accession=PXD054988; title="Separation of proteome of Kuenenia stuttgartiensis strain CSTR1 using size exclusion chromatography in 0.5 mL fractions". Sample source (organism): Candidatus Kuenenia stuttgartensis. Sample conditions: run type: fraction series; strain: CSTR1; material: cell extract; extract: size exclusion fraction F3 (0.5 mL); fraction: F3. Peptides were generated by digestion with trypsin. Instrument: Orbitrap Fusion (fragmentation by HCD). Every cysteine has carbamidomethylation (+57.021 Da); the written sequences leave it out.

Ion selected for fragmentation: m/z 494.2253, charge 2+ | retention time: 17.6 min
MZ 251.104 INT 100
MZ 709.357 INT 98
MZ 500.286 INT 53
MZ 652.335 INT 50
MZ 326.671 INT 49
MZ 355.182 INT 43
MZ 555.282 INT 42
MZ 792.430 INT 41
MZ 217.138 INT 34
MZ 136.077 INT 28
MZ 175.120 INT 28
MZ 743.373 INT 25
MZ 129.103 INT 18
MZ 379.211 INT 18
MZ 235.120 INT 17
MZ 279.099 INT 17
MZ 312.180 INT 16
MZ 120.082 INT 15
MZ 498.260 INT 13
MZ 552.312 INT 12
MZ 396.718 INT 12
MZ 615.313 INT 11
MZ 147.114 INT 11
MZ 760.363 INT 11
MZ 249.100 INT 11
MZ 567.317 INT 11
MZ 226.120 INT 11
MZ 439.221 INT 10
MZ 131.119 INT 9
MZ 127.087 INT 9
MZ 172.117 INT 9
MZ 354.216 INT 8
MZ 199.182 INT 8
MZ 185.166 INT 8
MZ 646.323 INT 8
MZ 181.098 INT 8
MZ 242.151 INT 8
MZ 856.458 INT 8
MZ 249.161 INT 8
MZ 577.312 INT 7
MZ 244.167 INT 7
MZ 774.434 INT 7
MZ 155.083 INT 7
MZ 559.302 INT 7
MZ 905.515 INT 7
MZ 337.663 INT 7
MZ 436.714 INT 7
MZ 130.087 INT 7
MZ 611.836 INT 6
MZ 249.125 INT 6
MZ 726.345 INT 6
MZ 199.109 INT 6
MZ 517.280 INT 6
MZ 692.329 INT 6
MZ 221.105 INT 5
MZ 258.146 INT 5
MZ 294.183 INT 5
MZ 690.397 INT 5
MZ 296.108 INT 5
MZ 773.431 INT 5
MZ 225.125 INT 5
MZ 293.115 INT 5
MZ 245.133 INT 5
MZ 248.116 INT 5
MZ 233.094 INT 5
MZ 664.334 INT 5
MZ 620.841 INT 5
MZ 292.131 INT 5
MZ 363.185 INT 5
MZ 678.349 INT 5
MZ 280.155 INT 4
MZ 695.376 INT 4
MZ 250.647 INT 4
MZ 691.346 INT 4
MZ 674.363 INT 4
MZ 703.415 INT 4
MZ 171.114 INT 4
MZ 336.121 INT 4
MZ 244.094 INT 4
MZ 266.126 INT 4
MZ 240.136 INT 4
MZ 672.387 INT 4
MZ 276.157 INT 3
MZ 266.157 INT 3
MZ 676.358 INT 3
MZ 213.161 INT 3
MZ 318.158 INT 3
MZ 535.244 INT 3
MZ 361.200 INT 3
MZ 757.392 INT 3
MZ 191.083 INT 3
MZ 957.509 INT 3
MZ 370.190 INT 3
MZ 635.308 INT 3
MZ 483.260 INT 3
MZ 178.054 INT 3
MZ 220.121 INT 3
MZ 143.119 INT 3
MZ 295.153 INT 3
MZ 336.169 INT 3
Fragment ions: 127.087 = internal GP-CO, 136.077 = Y immonium, 155.083 = internal GP, 175.120 = y1, 251.104 = a2, 279.099 = b2, 295.153 = y2-NH3, 312.180 = y2, 318.158 = y5-NH3^2, 326.671 = y5^2, 336.121 = b3, 355.182 = y6^2, 436.714 = y7^2, 498.260 = y3, 555.282 = y4, 635.308 = y5-NH3, 652.335 = y5, 692.329 = y6-NH3, 709.357 = y6
Putative peptide: DYGPGWHR
Assignment confidence: 99%
Not ruled out: -
Modifications: none; Bond coverage: 7 of 7; Protein: SPFH domain / Band 7 family protein (KsCSTR_06140, Q1PZW5); Position in protein: 56-63; Stretches of unproven order: none
Likely also present: IQHPTLPQKYEK, charge 3, m/z 494.61; its peaks: 147.114 = y1, 242.151 = b2, 276.157 = y2, 379.211 = b3, 439.221 = y3, 567.317 = y4, 577.312 = b5, 690.397 = b6, 695.376 = y5, 792.430 = y6, 905.515 = y7